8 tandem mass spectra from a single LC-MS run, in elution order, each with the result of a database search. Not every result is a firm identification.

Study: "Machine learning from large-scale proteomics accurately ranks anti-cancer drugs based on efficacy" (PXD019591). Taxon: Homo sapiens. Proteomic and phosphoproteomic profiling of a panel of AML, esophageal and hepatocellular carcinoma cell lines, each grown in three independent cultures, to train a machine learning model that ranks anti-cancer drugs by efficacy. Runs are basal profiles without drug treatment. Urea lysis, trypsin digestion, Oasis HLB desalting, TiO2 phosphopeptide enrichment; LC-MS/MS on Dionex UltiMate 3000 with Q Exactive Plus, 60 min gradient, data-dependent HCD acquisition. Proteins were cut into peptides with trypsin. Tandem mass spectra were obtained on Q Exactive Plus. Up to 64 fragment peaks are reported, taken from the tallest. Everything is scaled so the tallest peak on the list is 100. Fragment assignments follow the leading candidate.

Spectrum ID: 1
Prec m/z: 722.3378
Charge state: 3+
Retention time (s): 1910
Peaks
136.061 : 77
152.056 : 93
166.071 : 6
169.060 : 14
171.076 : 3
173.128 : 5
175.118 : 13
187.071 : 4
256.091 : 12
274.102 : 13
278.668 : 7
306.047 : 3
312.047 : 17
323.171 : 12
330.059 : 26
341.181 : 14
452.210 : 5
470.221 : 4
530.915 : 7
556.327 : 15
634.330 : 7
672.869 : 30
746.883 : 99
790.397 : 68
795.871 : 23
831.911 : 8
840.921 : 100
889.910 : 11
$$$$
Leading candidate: unassigned

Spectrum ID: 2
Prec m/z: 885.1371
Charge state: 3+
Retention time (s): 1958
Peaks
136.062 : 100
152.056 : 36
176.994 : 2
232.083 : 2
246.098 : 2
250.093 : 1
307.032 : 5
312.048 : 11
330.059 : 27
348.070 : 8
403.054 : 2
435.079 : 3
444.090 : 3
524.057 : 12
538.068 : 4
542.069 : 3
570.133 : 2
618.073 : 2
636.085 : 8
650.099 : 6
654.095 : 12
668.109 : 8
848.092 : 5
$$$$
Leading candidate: no confident match

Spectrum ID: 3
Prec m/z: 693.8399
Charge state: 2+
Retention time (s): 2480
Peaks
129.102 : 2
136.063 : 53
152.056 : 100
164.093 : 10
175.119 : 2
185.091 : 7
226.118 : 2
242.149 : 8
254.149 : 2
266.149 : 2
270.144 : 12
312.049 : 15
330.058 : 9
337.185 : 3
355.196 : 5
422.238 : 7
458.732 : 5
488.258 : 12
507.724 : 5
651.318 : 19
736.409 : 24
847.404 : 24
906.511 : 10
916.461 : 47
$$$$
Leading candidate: no reliable match

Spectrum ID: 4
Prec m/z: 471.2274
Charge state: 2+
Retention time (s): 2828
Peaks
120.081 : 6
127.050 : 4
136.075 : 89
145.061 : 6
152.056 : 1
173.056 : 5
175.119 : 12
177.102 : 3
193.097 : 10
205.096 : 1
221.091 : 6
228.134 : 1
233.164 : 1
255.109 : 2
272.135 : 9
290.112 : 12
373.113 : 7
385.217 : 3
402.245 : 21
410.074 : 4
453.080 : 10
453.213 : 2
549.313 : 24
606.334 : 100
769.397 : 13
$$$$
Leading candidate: unassigned

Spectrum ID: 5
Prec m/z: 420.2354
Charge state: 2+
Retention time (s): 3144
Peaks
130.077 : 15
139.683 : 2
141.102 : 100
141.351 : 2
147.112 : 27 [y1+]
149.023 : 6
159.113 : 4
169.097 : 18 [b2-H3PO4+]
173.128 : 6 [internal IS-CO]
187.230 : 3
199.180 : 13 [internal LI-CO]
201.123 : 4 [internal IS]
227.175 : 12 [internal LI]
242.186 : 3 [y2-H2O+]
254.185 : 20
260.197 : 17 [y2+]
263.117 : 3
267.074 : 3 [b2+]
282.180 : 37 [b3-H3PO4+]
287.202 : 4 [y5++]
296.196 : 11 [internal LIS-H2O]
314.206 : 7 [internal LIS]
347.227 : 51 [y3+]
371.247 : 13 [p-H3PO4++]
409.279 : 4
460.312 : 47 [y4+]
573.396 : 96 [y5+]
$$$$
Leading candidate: S[Phospho]VLISLK
Conf.: 0.80
Runners-up: S[Phospho]VIISIK, 0.15
Mass alone cannot separate the I and L versions.

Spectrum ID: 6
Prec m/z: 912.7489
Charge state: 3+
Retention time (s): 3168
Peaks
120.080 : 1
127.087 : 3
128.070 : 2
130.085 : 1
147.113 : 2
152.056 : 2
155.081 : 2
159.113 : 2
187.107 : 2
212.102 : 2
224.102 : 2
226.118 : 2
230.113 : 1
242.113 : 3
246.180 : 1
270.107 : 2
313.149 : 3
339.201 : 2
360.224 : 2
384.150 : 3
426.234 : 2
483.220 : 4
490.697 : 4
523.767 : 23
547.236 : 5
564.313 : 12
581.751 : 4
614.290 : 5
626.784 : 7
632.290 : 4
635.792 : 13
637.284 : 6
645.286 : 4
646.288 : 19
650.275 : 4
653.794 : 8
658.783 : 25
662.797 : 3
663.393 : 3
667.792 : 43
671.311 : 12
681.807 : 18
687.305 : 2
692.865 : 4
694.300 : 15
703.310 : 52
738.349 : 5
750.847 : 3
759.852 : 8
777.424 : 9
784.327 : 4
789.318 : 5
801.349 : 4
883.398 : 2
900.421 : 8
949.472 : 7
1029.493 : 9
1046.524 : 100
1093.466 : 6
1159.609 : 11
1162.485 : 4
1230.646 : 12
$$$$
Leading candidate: no confident match

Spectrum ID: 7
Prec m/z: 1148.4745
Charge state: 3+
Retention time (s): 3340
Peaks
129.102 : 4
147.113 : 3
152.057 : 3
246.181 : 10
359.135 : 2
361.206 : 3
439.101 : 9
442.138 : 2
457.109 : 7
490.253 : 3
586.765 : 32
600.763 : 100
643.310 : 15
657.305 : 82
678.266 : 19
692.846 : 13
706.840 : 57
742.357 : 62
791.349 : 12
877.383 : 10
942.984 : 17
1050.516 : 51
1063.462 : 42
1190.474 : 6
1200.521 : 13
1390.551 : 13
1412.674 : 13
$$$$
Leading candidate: unknown

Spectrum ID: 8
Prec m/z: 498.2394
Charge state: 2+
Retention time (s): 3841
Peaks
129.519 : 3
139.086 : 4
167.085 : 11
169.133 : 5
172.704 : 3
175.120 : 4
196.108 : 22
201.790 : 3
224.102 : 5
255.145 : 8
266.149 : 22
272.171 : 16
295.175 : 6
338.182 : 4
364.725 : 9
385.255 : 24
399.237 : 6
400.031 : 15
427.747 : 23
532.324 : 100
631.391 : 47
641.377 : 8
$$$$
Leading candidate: no peptide assigned